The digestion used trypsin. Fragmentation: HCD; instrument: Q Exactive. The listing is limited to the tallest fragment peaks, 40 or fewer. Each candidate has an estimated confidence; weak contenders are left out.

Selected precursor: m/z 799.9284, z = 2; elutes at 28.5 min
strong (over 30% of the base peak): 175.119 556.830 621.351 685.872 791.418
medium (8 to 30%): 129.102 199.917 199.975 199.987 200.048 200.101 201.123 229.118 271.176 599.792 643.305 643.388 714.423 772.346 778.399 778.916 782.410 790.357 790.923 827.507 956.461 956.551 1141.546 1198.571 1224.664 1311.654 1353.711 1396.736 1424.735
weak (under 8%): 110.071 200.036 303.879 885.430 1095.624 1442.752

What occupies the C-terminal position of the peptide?
The residue is arginine (R).

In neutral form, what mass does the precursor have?
The neutral mass is 1597.842 Da, from (m/z − 1.00728) × 2.

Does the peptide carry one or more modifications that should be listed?
Modifications to report: none.

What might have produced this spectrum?
VEEERELAGQGLLR, 99%

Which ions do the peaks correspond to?
y1+	175.119
a2+	201.123
b2+	229.118
y2-NH3+	271.176
y10++	556.830
b11++	599.792
y11++	621.351
b5+	643.305
y6+	643.388
y12++	685.872
y7+	714.423
b6+	772.346
p-H2O++	790.923
p-NH3++	791.418
y8+	827.507
b7+	885.430
b8+	956.461
y9+	956.551
y10-NH3+	1095.624
b10+	1141.546
b11+	1198.571
y11-NH3+	1224.664
b12+	1311.654
y12-NH3+	1353.711
a13+	1396.736
b13+	1424.735